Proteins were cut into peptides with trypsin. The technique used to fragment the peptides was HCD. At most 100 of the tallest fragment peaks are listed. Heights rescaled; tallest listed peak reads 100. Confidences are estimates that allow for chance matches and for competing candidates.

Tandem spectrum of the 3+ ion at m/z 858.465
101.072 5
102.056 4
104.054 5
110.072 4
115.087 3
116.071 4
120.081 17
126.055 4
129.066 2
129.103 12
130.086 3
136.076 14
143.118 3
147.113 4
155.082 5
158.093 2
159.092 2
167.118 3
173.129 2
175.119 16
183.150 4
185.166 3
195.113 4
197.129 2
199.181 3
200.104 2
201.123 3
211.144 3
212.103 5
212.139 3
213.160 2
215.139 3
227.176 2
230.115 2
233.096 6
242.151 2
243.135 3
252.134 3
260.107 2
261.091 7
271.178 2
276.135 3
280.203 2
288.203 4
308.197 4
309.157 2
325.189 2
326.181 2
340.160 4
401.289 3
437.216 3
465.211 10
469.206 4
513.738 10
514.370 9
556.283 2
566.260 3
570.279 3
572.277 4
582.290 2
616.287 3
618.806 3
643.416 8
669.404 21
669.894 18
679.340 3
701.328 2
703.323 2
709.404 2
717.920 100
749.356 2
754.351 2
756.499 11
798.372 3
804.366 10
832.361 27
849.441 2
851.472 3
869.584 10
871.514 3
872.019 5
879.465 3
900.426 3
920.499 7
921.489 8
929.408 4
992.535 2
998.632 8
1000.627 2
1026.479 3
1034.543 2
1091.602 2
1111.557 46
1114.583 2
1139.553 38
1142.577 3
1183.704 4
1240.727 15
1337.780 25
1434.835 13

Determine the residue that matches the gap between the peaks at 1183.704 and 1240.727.
A gap of 57.023 fits glycine (G), residue mass 57.021.

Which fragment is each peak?
101.072: Q immonium; 102.056: E immonium; 104.054: M immonium; 155.082: internal-PG; 158.093: y_1-NH3+; 167.118: internal-PP-CO; 175.119: y_1+; 183.150: internal-PL-CO; 195.113: internal-PP; 199.181: internal-LL-CO; 200.104: internal-AQ; 211.144: internal-PL; 212.103: internal-PGG; 215.139: internal-EL-CO; 227.176: internal-LL; 233.096: a_2+; 243.135: internal-EL; 252.134: internal-PPG; 261.091: b_2+; 271.178: y_2-NH3+; 288.203: y_2+; 308.197: internal-PPL; 309.157: internal-PPGG; 340.160: internal-PGGQ; 401.289: y_3+; 437.216: internal-PPGGQ; 465.211: b_8++; 469.206: internal-PGGQE; 513.738: b_9++; 514.370: y_4+; 566.260: internal-PPGGQE; 570.279: b_10++; 582.290: internal-PGGQEL; 616.287: b_5+; 618.806: b_11++; 643.416: y_5+; 703.323: b_6+; 709.404: y_13-NH3++; 717.920: y_13++; 756.499: y_6+; 804.366: a_7+; 832.361: b_7+; 869.584: y_7+; 871.514: y_16++; 872.019: y_16++ isotope; 929.408: b_8+; 998.632: y_8+; 1111.557: a_10+; 1139.553: b_10+; 1183.704: y_10+; 1240.727: y_11+; 1337.780: y_12+; 1434.835: y_13+

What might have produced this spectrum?
MEAQRSEPPLPPGGQELLELLLR
Confidence in the match: secure, 99%
Competing matches: none

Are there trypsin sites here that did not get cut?
Yes: after R5 (1 in all).

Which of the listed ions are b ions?
b2, b5, b6, b7, b8, b9, b10 and b11.

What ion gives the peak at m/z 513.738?
The m/z 513.738 peak is b_9++, meaning the first 9 residues (MEAQRSEPP), charge 2+.